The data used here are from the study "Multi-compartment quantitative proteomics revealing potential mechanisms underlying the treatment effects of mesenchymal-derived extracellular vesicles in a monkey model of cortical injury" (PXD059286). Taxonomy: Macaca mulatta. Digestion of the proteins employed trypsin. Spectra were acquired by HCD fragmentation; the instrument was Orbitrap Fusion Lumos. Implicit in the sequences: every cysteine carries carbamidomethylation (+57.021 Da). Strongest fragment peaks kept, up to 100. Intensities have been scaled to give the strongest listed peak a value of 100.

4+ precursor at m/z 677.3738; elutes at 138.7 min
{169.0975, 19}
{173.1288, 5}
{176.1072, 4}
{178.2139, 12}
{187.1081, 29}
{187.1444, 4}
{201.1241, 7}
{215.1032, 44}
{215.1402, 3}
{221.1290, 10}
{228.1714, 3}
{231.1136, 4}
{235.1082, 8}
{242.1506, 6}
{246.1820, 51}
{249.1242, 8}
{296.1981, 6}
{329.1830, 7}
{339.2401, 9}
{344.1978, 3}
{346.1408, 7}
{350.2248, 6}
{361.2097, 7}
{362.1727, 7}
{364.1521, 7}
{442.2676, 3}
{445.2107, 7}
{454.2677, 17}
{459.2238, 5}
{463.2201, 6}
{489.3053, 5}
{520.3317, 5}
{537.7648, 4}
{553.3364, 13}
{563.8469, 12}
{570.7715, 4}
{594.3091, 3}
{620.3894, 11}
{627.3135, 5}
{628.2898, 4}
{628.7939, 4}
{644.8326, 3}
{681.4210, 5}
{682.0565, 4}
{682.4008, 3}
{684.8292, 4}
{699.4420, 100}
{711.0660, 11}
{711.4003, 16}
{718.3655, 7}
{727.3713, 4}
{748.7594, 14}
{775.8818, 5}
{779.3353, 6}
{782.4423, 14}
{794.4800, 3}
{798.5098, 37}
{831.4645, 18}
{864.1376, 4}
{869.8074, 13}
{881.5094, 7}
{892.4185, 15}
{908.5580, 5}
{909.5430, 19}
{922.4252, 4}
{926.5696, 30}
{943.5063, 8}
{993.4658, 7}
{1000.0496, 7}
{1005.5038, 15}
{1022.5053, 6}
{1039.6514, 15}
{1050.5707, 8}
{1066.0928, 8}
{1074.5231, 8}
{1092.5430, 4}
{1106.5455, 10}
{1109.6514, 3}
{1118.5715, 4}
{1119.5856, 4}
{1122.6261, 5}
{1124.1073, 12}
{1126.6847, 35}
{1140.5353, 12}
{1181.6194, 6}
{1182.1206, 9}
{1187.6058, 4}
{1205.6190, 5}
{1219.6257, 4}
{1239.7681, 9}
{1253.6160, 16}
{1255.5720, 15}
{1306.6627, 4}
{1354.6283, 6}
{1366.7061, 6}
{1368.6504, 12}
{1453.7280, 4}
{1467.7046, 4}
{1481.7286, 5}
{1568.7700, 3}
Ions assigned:
ion	m/z
y2 +VK	246.1820
y3 +D	361.2097
y4 +K	489.3053
y6 +PL	699.4420
y6^2+	350.2248
y7 +V	798.5098
y8 +Q	926.5696
y9 +L	1039.6514
y9^2+	520.3317
y10 +S	1126.6847
y10^2+	563.8469
y11 +L	1239.7681
y11^2+	620.3894
y18^3+	682.0565
y19^2+ +S	1066.0928
y19^3+	711.0660
y20^2+ +L	1122.6261
y20^3+	748.7594
y21^3+ +T	782.4423
y22^3+ +F	831.4645
y23^3+ +D	869.8074
b2 +VD	215.1032
b3 +F	362.1727
b4 +T	463.2201
b12	1354.6283
b13 +L	1467.7046
y2-H2O	228.1714
y8-H2O	908.5580
y8-NH3	909.5430
y10-NH3	1109.6514
b4-H2O	445.2107
a2	187.1081
internal LS-CO	173.1288
internal TL-CO	187.1444
internal LS	201.1241
internal TL	215.1402
internal FT-CO	221.1290
internal FT-H2O	231.1136
internal LQ	242.1506
internal FT	249.1242
internal SLQ	329.1830
internal PLK	339.2401
internal DFT-H2O	346.1408
internal DFT	364.1521
internal LSLQ	442.2676
internal PLKD	454.2677
internal PLKDV	553.3364
y19^3+ 13C	711.4003
Proposed peptide: VDFTLSSDRDFALLSLQVPLKDVK, 99%
Cleavages seen: 16 of 23
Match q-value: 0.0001